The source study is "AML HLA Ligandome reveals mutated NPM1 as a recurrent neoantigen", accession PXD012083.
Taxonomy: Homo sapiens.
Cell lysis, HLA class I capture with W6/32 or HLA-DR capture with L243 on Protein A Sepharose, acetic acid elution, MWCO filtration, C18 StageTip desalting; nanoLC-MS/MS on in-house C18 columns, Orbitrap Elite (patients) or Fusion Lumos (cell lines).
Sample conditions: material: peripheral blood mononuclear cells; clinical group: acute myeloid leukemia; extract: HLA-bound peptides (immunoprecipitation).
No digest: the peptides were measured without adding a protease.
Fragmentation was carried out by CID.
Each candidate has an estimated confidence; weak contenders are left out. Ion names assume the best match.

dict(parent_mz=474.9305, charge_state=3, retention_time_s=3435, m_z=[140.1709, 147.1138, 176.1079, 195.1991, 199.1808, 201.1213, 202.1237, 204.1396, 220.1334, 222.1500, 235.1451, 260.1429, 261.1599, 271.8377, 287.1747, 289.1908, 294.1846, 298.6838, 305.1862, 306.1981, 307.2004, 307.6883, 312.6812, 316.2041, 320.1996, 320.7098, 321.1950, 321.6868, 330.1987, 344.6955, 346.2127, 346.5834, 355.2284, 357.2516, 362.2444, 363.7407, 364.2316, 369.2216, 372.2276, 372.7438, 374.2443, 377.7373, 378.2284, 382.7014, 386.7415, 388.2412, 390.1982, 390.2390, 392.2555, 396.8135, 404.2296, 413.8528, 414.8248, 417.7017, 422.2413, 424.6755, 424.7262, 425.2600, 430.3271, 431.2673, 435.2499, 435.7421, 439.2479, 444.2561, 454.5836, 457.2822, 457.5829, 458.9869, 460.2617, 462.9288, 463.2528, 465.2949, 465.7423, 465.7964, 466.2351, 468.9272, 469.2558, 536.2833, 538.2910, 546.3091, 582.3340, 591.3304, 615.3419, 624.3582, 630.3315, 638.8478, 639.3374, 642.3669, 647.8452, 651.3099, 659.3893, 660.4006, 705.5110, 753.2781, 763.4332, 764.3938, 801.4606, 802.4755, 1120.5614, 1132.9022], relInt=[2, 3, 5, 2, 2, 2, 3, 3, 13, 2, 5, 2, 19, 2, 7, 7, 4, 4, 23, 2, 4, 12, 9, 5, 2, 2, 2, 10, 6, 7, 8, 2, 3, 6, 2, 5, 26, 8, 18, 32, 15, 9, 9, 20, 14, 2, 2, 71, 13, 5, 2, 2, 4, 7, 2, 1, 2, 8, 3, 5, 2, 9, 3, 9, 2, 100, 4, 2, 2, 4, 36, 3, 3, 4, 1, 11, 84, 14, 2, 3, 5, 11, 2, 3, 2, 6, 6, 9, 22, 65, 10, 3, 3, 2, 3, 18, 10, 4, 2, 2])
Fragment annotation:
469.2558: p-NH3^3
651.3099: y5
647.8452: y11^2
382.7014: y6^2
764.3938: y6
536.2833: y4
386.7415: b7^2
468.9272: p-H2O^3
321.6868: b6-NH3^2
659.3893: b6
377.7373: b7-H2O^2
435.7421: b8-NH3^2
642.3669: b6-NH3
444.2561: b8^2
378.2284: b7-NH3^2
287.1747: internal-KGT
639.3374: y11-NH3^2
330.1987: b6^2
638.8478: b11^2
582.3340: y10^2
294.1846: y2
147.1138: y1
546.3091: b5
439.2479: y7^2
630.3315: b11-NH3^2
388.2412: b3
422.2413: y3
404.2296: y3-H2O
321.1950: b6-H2O^2
435.2499: b8-H2O^2
260.1429: b2
Top candidate: KMKGTLIDNQFK
Chance of being right: 99%
Modifications: none; Formula: C63H107N17O18S; Mass error: -0.3 ppm; Intensity explained: 38%; Protein: STING ER exit protein (STEEP1, Q9H5V9); Measured neutral mass: 1421.770 Da; Residues whose order the peaks leave open: G4-T5